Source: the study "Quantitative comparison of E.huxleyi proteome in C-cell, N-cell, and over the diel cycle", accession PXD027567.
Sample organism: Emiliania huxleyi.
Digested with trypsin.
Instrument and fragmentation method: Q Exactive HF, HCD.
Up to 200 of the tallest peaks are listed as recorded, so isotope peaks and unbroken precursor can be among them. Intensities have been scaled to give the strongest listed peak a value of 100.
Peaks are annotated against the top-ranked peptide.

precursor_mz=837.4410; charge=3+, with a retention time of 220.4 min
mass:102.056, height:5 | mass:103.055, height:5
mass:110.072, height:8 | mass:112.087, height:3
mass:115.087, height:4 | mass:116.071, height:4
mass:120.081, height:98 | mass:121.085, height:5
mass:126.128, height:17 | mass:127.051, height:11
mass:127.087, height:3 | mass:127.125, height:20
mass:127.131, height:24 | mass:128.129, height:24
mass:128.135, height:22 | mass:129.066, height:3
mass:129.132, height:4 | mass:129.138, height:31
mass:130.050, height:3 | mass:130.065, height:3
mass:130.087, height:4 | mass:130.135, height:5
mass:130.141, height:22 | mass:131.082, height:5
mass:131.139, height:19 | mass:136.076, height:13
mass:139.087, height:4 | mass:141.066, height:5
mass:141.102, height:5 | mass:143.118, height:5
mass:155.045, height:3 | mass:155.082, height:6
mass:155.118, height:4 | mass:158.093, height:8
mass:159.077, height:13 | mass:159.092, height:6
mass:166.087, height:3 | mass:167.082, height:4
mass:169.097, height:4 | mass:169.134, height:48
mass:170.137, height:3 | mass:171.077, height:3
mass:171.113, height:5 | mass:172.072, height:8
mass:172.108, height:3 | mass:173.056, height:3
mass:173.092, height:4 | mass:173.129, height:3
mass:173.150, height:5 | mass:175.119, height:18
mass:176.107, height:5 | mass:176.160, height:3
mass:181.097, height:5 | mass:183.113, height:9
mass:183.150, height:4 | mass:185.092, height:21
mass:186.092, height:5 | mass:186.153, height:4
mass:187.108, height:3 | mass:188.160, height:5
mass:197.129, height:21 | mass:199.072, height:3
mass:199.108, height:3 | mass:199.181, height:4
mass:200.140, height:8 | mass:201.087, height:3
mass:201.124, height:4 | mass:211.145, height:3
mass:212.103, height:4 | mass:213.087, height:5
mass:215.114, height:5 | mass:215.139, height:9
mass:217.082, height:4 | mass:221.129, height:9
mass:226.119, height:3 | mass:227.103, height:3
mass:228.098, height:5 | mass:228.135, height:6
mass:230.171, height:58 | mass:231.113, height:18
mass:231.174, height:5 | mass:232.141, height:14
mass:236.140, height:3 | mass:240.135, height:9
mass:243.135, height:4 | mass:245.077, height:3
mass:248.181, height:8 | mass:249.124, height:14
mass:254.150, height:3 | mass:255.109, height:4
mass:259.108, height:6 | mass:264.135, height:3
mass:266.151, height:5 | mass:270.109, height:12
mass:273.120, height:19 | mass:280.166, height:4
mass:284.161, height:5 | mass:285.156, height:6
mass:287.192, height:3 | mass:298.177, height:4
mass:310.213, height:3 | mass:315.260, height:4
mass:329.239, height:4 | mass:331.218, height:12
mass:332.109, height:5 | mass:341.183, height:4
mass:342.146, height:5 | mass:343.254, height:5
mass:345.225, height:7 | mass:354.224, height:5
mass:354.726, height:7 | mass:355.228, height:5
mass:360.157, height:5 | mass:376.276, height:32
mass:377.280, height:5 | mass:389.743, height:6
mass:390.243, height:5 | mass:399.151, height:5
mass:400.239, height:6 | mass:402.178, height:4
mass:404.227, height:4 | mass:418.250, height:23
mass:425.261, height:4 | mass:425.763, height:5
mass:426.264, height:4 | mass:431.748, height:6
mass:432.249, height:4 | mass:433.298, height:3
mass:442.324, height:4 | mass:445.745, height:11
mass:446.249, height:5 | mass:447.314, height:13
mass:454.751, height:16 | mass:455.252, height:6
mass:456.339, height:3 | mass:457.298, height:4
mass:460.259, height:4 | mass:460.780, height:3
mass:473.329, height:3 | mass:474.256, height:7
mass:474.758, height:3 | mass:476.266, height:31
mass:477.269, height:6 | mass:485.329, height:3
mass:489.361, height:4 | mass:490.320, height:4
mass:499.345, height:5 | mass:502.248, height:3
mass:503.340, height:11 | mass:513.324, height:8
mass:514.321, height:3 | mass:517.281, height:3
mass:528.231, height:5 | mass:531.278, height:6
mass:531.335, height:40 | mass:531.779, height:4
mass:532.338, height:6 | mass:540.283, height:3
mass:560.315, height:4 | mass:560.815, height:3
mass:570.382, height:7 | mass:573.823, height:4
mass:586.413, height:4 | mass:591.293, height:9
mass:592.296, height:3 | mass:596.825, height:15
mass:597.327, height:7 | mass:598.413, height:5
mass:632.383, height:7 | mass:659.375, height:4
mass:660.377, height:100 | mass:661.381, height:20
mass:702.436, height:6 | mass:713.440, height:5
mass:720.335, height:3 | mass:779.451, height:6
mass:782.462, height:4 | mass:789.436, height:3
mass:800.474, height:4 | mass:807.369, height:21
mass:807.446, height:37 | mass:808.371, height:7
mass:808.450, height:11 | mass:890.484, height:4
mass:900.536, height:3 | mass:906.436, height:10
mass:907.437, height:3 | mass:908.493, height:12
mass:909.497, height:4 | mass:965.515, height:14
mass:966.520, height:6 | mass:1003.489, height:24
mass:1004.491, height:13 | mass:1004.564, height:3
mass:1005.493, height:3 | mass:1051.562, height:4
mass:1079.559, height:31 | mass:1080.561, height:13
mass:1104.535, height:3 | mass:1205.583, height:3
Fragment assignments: 102.056 imm E, 112.087 imm R-NH3, 120.081 imm F, 121.085 imm F isotope, 126.128 reporter, 127.125 reporter, 127.131 reporter, 128.129 reporter, 128.135 reporter, 129.132 reporter, 129.138 reporter, 130.135 reporter, 130.141 reporter, 131.082 internal TG-CO, 131.139 reporter, 141.066 internal TG-H2O, 143.118 internal LG-CO, 158.093 y1-NH3, 159.077 internal TG, 169.097 internal VS-H2O, 169.134 internal PV-CO, 170.137 internal PV-CO isotope, 171.113 internal LG, 172.072 internal GN, 173.129 internal SI-CO, 175.119 y1, 181.097 internal TP-H2O, 183.113 internal SI-H2O, 187.108 internal VS, 197.129 internal PV, 199.072 internal SE-H2O, 199.108 internal TP, 200.140 internal NI-CO, 201.124 internal SI, 215.114 y2-NH3, 215.139 internal LT, 217.082 internal SE, 221.129 internal FT-CO, 228.135 internal NI, 230.171 intact tag, 231.113 internal FT-H2O, 231.174 intact tag isotope, 232.141 y2, 243.135 internal IE, 245.077 internal ED, 249.124 internal FT, 255.109 internal TGN-H2O, 266.151 internal PVS-H2O, 273.120 internal TGN, 280.166 internal TPV-H2O, 284.161 internal PVS, 285.156 internal GNI, 298.177 internal TPV, 331.218 b1, 332.109 internal SED, 345.225 y3, 360.157 internal DML, 400.239 b2-H2O, 418.250 b2, 476.266 y4, 477.269 y4 isotope, 502.248 y9(2+), 503.340 a3, 513.324 b3-H2O, 528.231 internal PVSED, 531.335 b3, 532.338 b3 isotope, 591.293 y5, 592.296 y5 isotope, 632.383 a4, 660.377 b4, 661.381 b4 isotope, 720.335 y6, 779.451 a5, 789.436 b5-H2O, 807.369 y7, 807.446 b5, 808.371 y7 isotope, 808.450 b5 isotope, 890.484 b6-H2O, 906.436 y8, 907.437 y8 isotope, 908.493 b6, 909.497 b6 isotope, 965.515 b7, 966.520 b7 isotope, 1003.489 y9, 1004.491 y9 isotope, 1005.493 y9 2nd isotope, 1051.562 a8, 1079.559 b8, 1080.561 b8 isotope, 1104.535 y10, 1205.583 y11
Suggested sequence: [TMT6plex]-TSIEFTGNILTTPVSEDMLGR (99%)
Mods: a TMT 6/10/11-plex tag on the N-terminus | Chemical formula: C106[13C]4H181N26[15N]O37S | Calculated mass: 2509.2937 Da | Precursor mass error: +3.0 ppm | Intensity explained: 68% | Bond coverage: 19 of 20 | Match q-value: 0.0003 | Source protein: Vacuolar proton pump subunit B (ATPVB, R1ESF0) | Organism: Emiliania huxleyi | Precursor neutral mass: 2509.301 Da | Residues the ladder does not order: none